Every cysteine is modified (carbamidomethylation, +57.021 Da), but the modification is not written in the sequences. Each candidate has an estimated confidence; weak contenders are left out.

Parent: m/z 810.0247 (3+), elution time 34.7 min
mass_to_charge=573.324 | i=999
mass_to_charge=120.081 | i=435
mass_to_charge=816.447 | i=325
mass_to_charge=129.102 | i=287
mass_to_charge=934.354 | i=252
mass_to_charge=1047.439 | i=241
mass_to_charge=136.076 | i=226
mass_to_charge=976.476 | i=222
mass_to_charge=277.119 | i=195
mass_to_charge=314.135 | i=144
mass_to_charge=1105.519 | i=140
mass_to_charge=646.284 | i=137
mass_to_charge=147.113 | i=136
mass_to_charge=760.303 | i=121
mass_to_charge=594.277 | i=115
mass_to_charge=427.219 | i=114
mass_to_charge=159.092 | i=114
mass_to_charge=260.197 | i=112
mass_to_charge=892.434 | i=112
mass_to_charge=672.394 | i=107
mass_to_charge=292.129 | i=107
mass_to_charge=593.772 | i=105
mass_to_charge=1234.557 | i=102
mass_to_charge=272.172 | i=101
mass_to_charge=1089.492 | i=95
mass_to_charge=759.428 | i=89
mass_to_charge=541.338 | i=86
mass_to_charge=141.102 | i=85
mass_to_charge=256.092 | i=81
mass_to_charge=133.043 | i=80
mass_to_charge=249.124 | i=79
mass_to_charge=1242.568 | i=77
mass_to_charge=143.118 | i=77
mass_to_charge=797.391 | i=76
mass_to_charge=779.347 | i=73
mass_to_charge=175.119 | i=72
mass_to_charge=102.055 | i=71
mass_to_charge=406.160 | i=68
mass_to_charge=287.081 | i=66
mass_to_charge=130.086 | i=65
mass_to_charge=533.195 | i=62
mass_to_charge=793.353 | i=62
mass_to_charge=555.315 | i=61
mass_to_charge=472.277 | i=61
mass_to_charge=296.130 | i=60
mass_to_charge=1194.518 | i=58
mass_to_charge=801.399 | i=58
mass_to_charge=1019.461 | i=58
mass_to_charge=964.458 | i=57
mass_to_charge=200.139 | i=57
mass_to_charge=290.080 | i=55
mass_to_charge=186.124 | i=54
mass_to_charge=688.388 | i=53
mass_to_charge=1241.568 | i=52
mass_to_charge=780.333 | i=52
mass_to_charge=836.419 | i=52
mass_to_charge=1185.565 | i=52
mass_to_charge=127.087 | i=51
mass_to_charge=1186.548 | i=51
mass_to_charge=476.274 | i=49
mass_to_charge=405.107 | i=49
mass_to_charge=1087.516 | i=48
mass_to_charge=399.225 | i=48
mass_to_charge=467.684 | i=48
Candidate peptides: unassigned

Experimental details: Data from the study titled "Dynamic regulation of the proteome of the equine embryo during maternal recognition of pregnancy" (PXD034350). Origin (species): Equus caballus. Sample conditions: material: embryo (conceptus). Protein cleavage by trypsin. These are HCD spectra acquired on Q Exactive HF.